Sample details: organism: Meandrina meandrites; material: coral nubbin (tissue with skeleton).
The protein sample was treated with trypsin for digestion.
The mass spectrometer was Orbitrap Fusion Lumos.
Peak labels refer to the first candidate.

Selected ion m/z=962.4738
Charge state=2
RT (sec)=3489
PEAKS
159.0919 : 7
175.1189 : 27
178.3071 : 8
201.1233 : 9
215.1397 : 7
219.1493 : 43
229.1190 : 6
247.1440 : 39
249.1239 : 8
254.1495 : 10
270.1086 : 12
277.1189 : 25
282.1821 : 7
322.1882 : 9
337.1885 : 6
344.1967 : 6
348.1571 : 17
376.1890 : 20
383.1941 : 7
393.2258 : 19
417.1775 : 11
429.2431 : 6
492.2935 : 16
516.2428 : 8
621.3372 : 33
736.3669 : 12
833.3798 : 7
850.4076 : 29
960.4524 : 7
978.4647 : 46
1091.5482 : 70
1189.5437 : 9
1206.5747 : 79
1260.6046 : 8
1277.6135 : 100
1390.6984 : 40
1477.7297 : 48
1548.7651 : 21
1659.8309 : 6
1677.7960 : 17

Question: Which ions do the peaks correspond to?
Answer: 175.1189 (y1) | 322.1882 (y2) | 393.2258 (y3) | 492.2935 (y4) | 621.3372 (y5) | 736.3669 (y6) | 850.4076 (y7) | 978.4647 (y8) | 1091.5482 (y9) | 1206.5747 (y10) | 1277.6135 (y11) | 1390.6984 (y12) | 1477.7297 (y13) | 1548.7651 (y14) | 1677.7960 (y15) | 247.1440 (b2) | 376.1890 (b3) | 833.3798 (y7-NH3) | 960.4524 (y8-H2O) | 1189.5437 (y10-NH3) | 516.2428 (b5-H2O) | 219.1493 (a2) | 201.1233 (internal SL) | 229.1190 (internal DL) | 249.1239 (internal FE-CO) | 277.1189 (internal FE) | 348.1571 (internal FEA)

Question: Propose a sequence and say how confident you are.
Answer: VFEASLADLQNDEVAFR, confident